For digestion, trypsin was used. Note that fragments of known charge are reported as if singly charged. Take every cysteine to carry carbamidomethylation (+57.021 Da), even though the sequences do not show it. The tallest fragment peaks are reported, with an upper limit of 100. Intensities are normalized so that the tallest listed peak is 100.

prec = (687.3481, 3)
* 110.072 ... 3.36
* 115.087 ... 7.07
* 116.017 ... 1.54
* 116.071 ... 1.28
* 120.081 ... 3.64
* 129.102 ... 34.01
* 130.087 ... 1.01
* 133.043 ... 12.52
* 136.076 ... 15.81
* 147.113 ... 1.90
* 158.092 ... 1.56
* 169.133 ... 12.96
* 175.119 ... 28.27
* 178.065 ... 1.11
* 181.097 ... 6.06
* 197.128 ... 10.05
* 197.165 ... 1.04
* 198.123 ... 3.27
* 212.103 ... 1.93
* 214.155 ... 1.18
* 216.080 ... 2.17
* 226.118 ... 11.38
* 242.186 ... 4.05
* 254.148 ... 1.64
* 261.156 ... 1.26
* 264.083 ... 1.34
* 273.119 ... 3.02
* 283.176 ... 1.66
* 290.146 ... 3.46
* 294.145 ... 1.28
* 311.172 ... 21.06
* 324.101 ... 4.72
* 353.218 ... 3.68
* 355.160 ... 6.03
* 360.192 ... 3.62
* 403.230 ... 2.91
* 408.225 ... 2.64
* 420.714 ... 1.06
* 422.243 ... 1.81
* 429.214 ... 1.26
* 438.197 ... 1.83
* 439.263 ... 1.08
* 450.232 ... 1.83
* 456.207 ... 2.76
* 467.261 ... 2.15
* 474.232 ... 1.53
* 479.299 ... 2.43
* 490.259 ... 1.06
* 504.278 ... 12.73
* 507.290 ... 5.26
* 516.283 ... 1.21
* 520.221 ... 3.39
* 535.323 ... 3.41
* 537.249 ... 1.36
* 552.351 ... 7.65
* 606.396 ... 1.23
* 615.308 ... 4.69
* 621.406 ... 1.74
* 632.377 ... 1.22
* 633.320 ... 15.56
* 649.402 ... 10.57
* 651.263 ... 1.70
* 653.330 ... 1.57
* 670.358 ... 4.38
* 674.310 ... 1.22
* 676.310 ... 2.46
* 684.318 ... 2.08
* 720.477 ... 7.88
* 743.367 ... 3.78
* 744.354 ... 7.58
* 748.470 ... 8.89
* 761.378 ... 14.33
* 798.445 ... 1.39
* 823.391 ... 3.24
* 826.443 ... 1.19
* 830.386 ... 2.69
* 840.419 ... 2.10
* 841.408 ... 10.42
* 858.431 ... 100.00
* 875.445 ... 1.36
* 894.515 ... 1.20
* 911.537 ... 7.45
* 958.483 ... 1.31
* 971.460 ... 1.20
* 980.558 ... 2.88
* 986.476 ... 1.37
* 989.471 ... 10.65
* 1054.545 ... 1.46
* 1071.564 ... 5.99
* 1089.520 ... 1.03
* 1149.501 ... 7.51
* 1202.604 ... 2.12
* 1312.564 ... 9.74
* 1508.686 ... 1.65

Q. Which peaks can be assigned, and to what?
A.
y7 858.431
y1 175.119
PVN internal 311.172
Imm-Y 136.076
y5 633.320
y6 761.378
PV-CO internal 169.133
y4 504.278
Imm-C(cam) 133.043
PQ internal 226.118
y8 989.471
b6 649.402
y7-NH3 841.408
PV internal 197.128
y10 1312.564
b7 748.470
a7 720.477
b5 552.351
y6-NH3 744.354
y9 1149.501
b8 911.537
PQE internal 355.160
b9 1071.564
PVNPV internal 507.290
YC internal 324.101
y5-H2O 615.308
PVNPVY internal 670.358
b2 242.186
y6-H2O 743.367
PVY internal 360.192
y2 290.146
b5-NH3 535.323
PVYC internal 520.221
PQ-CO internal 198.123
y2-NH3 273.119
y3 403.230
PQET internal 456.207
PVNP internal 408.225
b10 1202.604
y7-H2O 840.419
PQETID internal 684.318
NP internal 212.103
a6 621.406
PVYCM internal 651.263
y12 1508.686
y1-NH3 158.092
NPVY internal 474.232
b9-NH3 1054.545
b6-NH3 632.377
b8-NH3 894.515
y8-H2O 971.460
KPVN internal 439.263
y7-H2O++ 420.714

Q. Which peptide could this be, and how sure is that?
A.
  IKPVNPVYCMPQETIDR (confidence 98%)

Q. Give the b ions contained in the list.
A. b2, b5, b6, b7, b8, b9 and b10.

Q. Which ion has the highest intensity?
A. Peak at m/z 858.431, assigned y7: the last 7 residues (PQETIDR), charge 1+.

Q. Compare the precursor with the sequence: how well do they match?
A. theoretical_mz=687.3483; error=-0.3 ppm.